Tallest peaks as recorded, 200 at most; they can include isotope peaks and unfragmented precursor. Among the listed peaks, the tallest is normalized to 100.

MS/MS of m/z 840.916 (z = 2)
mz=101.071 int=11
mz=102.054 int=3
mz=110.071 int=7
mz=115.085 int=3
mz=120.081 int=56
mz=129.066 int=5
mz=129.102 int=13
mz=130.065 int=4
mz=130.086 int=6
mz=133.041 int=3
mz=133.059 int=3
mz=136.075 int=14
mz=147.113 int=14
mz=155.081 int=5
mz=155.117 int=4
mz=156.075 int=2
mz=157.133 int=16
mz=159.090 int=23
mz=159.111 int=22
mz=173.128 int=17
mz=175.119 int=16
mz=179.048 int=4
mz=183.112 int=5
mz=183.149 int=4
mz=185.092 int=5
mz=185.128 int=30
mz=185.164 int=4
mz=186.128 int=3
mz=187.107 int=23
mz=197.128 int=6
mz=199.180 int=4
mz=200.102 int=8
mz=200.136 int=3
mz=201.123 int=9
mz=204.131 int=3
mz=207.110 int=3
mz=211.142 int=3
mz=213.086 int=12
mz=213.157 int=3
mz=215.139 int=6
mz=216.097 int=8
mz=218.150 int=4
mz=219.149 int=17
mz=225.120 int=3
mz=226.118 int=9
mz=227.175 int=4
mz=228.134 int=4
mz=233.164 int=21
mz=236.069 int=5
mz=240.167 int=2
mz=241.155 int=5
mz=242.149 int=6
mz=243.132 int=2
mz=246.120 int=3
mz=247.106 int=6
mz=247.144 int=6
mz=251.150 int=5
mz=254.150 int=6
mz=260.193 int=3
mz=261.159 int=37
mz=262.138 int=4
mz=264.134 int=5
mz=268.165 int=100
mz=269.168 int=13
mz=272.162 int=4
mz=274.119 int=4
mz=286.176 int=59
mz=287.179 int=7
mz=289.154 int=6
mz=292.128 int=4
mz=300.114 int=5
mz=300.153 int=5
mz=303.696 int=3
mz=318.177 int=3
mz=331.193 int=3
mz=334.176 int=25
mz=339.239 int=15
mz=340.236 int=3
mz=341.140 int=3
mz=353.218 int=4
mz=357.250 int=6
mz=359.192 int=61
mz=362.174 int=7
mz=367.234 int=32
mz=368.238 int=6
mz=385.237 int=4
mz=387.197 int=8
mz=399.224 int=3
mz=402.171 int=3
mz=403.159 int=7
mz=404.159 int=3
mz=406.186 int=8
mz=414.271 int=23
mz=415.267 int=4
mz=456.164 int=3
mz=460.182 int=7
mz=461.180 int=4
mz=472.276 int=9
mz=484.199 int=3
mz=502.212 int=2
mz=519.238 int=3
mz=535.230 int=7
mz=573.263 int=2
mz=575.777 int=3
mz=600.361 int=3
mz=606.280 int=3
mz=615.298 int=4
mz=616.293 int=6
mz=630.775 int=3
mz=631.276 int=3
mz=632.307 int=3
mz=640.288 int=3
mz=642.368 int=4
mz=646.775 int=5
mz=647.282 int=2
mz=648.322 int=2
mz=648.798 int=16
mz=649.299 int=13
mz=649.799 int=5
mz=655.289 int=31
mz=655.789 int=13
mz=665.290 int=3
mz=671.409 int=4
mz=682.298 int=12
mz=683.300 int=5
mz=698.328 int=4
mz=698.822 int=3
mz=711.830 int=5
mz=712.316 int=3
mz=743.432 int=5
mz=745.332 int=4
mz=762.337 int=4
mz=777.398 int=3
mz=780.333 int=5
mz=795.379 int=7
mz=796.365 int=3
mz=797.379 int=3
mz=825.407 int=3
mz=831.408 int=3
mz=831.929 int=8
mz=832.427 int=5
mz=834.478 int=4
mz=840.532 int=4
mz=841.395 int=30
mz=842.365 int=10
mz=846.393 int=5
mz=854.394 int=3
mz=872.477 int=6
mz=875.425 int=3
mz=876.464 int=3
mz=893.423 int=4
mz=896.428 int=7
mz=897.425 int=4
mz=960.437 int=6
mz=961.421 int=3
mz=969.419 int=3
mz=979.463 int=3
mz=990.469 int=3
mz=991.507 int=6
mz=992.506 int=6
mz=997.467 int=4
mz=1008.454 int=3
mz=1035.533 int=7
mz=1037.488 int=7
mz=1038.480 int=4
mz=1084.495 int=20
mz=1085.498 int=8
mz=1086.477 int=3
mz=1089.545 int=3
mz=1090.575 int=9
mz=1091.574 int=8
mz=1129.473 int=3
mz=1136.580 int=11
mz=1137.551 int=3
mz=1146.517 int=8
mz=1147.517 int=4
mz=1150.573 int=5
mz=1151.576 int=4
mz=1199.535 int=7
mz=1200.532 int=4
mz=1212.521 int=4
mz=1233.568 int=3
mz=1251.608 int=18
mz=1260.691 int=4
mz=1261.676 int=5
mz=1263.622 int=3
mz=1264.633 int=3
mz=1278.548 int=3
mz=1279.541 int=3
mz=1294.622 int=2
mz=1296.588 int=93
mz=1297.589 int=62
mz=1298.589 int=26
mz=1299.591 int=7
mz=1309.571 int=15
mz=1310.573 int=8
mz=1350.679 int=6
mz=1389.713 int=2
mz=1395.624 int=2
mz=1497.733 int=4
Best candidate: ALTVPDSTTLFEAC(+57.02)R
Certainty: almost certain
Elemental formula: C72H117N19O25S
Intensity explained: 38%
Backbone bonds with an ion: 12 of 14
Observed mass: 1679.817 Da
Residues whose order the peaks leave open: A1-L2, A13-C14
Fragment annotation: [(268.17, "b3-18"), (1296.59, "y11"), (1297.59, "y11 13C"), (286.18, "b3"), (120.08, "immonium F"), (367.23, "b4-18"), (185.13, "b2"), (1298.59, "y11 13C2"), (1084.50, "y9"), (175.12, "y1"), (157.13, "a2"), (648.80, "y11^2"), (649.30, "y11^2 13C"), (269.17, "b3-18 13C"), (682.30, "y5"), (406.19, "y3"), (1085.50, "y9 13C"), (287.18, "b3 13C"), (896.43, "y7"), (535.23, "y4"), (1299.59, "y11 13C3"), (1199.54, "y10"), (795.38, "y6"), (368.24, "b4-18 13C"), (683.30, "y5 13C"), (649.80, "y11^2 13C2"), (1200.53, "y10 13C"), (698.33, "y12^2"), (997.47, "y8"), (897.43, "y7 13C"), (615.30, "PDSTTL internal"), (640.29, "y11-17^2"), (979.46, "y8-18"), (133.04, "immonium C(cam)"), (102.05, "immonium E"), (502.21, "PDSTT internal")]

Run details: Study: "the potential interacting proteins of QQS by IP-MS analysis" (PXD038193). Organism: Arabidopsis thaliana. Experimental condition: material: anthers; time: flower stage 12-15; genotype: wild type; extract: anti-FLAG immunoprecipitation. Protein cleavage by trypsin. Instrument: LTQ; fragmentation: HCD.